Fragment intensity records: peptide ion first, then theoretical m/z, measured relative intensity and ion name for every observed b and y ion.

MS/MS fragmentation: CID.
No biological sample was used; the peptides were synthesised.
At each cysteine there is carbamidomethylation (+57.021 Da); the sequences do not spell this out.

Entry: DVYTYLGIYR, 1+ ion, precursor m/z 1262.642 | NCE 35
(479.214, 10) (b4)
(508.288, 20) (y4)
(621.372, 20) (y5)
(755.361, 10) (b6)
(784.435, 50) (y6)
(812.383, 50) (b7)
(885.483, 30) (y7)
(925.467, 10) (b8)
(1048.546, 40) (y8)
(1147.615, 999) (y9)

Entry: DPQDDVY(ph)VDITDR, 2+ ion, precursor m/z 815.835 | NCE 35
(290.146, 20) (y2)
(341.146, 100) (b3)
(359.690, 30) (y6^2+)
(391.194, 300) (y3)
(456.173, 220) (b4)
(481.205, 10) (y7^2+)
(504.278, 290) (y4)
(530.739, 70) (y8^2+)
(571.199, 220) (b5)
(588.253, 90) (y9^2+)
(619.305, 430) (y5)
(645.766, 60) (y10^2+)
(670.268, 569) (b6)
(709.795, 340) (y11^2+)
(718.373, 380) (y6)
(758.322, 629) (y12^2+)
(913.298, 220) (b7)
(961.403, 999) (y7)
(1012.366, 190) (b8)
(1060.471, 320) (y8)
(1127.393, 180) (b9)
(1175.498, 599) (y9)
(1240.477, 230) (b10)
(1290.525, 440) (y10)
(1341.525, 40) (b11)
(1418.583, 10) (y11)
(1456.552, 60) (b12)

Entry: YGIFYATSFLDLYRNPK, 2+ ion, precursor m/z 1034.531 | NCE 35
(334.176, 30) (b3)
(358.208, 50) (y3)
(481.245, 40) (b4)
(514.310, 170) (y4)
(626.838, 20) (y10^2+)
(644.308, 40) (b5)
(677.373, 270) (y5)
(712.880, 100) (y12^2+)
(715.345, 50) (b6)
(790.457, 999) (y6)
(794.412, 220) (y13^2+)
(816.393, 20) (b7)
(855.930, 20) (b14^2+)
(867.946, 529) (y14^2+)
(903.425, 50) (b8)
(905.484, 380) (y7)
(912.951, 30) (b15^2+)
(924.488, 140) (y15^2+)
(952.999, 50) (y16^2+)
(961.478, 40) (b16^2+)
(1018.568, 200) (y8)
(1050.493, 30) (b9)
(1163.577, 40) (b10)
(1165.636, 300) (y9)
(1252.668, 390) (y10)
(1278.604, 170) (b11)
(1353.716, 490) (y11)
(1391.688, 30) (b12)
(1424.753, 410) (y12)
(1554.751, 20) (b13)
(1587.817, 140) (y13)
(1710.853, 100) (b14)
(1734.885, 50) (y14)
(1824.896, 190) (b15)

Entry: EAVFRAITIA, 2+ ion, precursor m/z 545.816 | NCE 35
(201.087, 50) (b2)
(203.139, 140) (y2)
(300.155, 30) (b3)
(302.166, 20) (b5^2+)
(304.187, 240) (y3)
(396.242, 10) (y7^2+)
(417.271, 80) (y4)
(444.751, 240) (b8^2+)
(445.777, 160) (y8^2+)
(447.224, 90) (b4)
(488.308, 80) (y5)
(501.293, 999) (b9^2+)
(603.325, 50) (b5)
(644.409, 40) (y6)
(674.362, 30) (b6)
(787.446, 549) (b7)
(791.477, 60) (y7)
(888.494, 380) (b8)
(890.546, 140) (y8)

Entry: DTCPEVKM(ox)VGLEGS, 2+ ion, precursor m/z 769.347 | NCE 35
(292.114, 60) (y3)
(377.113, 90) (b3)
(405.198, 30) (y4)
(462.219, 70) (y5)
(474.165, 10) (b4)
(561.288, 50) (y6)
(567.252, 40) (b10^2+)
(581.295, 100) (y11^2+)
(603.208, 70) (b5)
(623.794, 220) (b11^2+)
(661.310, 370) (y12^2+)
(688.315, 999) (b12^2+)
(702.276, 310) (b6)
(708.323, 110) (y7)
(711.834, 100) (y13^2+)
(716.826, 380) (b13^2+)
(830.371, 30) (b7)
(836.418, 260) (y8)
(935.487, 90) (y9)
(977.407, 80) (b8)
(1064.529, 20) (y10)
(1076.475, 280) (b9)
(1133.497, 100) (b10)
(1161.582, 400) (y11)
(1246.581, 300) (b11)
(1375.623, 20) (b12)

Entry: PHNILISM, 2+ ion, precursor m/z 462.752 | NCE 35
(150.058, 180) (y1)
(235.119, 30) (b2)
(237.090, 709) (y2)
(344.711, 30) (b6^2+)
(349.162, 40) (b3)
(350.174, 150) (y3)
(388.227, 150) (b7^2+)
(575.330, 240) (b5)
(576.343, 80) (y5)
(688.414, 999) (b6)
(690.385, 10) (y6)
(775.446, 260) (b7)

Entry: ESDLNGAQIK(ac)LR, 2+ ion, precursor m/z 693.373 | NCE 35
(288.203, 300) (y2)
(332.109, 80) (b3)
(385.748, 20) (y6^2+)
(414.259, 10) (y7^2+)
(445.193, 90) (b4)
(458.309, 999) (y3)
(471.280, 60) (y8^2+)
(527.822, 50) (y9^2+)
(549.775, 20) (b10^2+)
(559.236, 210) (b5)
(571.393, 639) (y4)
(585.336, 150) (y10^2+)
(606.317, 40) (b11^2+)
(616.257, 50) (b6)
(628.852, 80) (y11^2+)
(687.294, 20) (b7)
(699.451, 519) (y5)
(770.488, 210) (y6)
(815.353, 120) (b8)
(827.510, 979) (y7)
(928.437, 190) (b9)
(941.553, 729) (y8)
(1054.637, 80) (y9)
(1098.543, 140) (b10)
(1169.664, 30) (y10)
(1211.627, 150) (b11)
(1256.696, 20) (y11)

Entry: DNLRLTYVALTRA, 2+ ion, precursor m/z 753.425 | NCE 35
(438.732, 10) (b7^2+)
(460.288, 10) (y4)
(499.262, 20) (b4)
(531.325, 40) (y5)
(582.348, 20) (y10^2+)
(612.346, 20) (b5)
(630.393, 50) (y6)
(638.890, 30) (y11^2+)
(695.912, 999) (y12^2+)
(708.902, 120) (b12^2+)
(713.394, 20) (b6)
(793.457, 40) (y7)
(876.457, 20) (b7)
(894.504, 70) (y8)
(975.526, 40) (b8)
(1007.588, 90) (y9)
(1046.563, 60) (b9)
(1159.647, 30) (b10)
(1260.695, 20) (b11)

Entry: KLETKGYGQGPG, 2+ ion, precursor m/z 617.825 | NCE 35
(173.092, 20) (y2)
(230.114, 310) (y3)
(242.186, 120) (b2)
(358.172, 60) (y4)
(371.229, 240) (b3)
(415.194, 160) (y5)
(472.277, 120) (b4)
(503.272, 60) (b9^2+)
(531.783, 60) (b10^2+)
(553.777, 90) (y11^2+)
(578.257, 100) (y6)
(580.309, 100) (b11^2+)
(600.372, 999) (b5)
(635.278, 290) (y7)
(657.393, 80) (b6)
(763.373, 210) (y8)
(820.456, 450) (b7)
(864.421, 649) (y9)
(877.478, 170) (b8)
(993.464, 799) (y10)
(1005.536, 609) (b9)
(1062.558, 480) (b10)
(1106.548, 759) (y11)

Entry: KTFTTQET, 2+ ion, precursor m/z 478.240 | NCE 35
(230.150, 140) (b2)
(249.108, 210) (y2)
(290.160, 30) (b5^2+)
(377.167, 470) (y3)
(418.711, 599) (b7^2+)
(478.214, 20) (y4)
(579.262, 529) (y5)
(707.372, 619) (b6)
(726.330, 110) (y6)
(827.378, 30) (y7)
(836.415, 999) (b7)

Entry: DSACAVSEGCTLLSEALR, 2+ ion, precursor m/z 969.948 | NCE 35
(288.203, 20) (y2)
(359.240, 100) (y3)
(434.134, 20) (b4)
(488.283, 170) (y4)
(505.171, 90) (b5)
(575.315, 609) (y5)
(604.240, 320) (b6)
(688.399, 410) (y6)
(691.272, 40) (b7)
(717.867, 20) (y13^2+)
(801.483, 120) (y7)
(820.314, 160) (b8)
(833.400, 140) (y15^2+)
(868.919, 80) (y16^2+)
(877.336, 80) (b9)
(902.531, 170) (y8)
(1037.366, 80) (b10)
(1062.561, 180) (y9)
(1119.583, 729) (y10)
(1138.414, 60) (b11)
(1248.625, 230) (y11)
(1251.498, 140) (b12)
(1335.657, 999) (y12)
(1364.582, 330) (b13)
(1434.726, 180) (y13)
(1451.614, 70) (b14)
(1505.763, 60) (y14)
(1580.657, 40) (b15)
(1651.694, 50) (b16)
(1764.778, 70) (b17)

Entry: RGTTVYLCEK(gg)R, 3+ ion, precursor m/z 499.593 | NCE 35
(175.119, 50) (y1)
(209.132, 40) (y2^2+)
(273.653, 30) (y3^2+)
(339.682, 140) (b6^2+)
(353.669, 350) (y4^2+)
(396.224, 190) (b7^2+)
(410.211, 549) (y5^2+)
(416.225, 90) (b4)
(417.257, 250) (y2)
(476.239, 70) (b8^2+)
(491.742, 240) (y6^2+)
(515.294, 749) (b5)
(540.761, 10) (b9^2+)
(541.277, 20) (y7^2+)
(546.299, 480) (y3)
(661.830, 80) (b10^2+)
(678.357, 949) (b6)
(706.330, 999) (y4)
(791.441, 290) (b7)
(819.414, 230) (y5)
(951.472, 30) (b8)
(982.477, 40) (y6)
(1080.514, 30) (b9)
(1081.546, 20) (y7)

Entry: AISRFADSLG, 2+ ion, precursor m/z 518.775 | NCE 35
(185.128, 47) (b2)
(189.123, 59) (y2)
(272.160, 129) (b3)
(276.155, 47) (y3)
(381.201, 12) (b7^2+)
(391.182, 118) (y4)
(424.717, 223) (b8^2+)
(426.714, 24) (y8^2+)
(428.262, 47) (b4)
(462.219, 153) (y5)
(481.259, 999) (b9^2+)
(483.256, 47) (y9^2+)
(575.330, 35) (b5)
(609.288, 35) (y6)
(646.367, 235) (b6)
(761.394, 188) (b7)
(765.389, 188) (y7)
(848.426, 482) (b8)
(852.421, 247) (y8)

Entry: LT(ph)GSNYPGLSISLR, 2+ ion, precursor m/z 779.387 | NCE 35
(295.105, 10) (b2)
(375.235, 90) (y3)
(439.159, 10) (b4)
(488.319, 60) (y4)
(503.290, 10) (y9^2+)
(553.202, 30) (b5)
(575.351, 210) (y5)
(603.828, 20) (y11^2+)
(632.338, 20) (y12^2+)
(688.435, 80) (y6)
(716.265, 110) (b6)
(722.845, 70) (y13^2+)
(745.457, 50) (y7)
(842.509, 999) (y8)
(983.423, 40) (b9)
(1005.573, 110) (y9)
(1070.455, 10) (b10)
(1119.616, 50) (y10)
(1183.539, 20) (b11)
(1206.648, 10) (y11)
(1263.669, 20) (y12)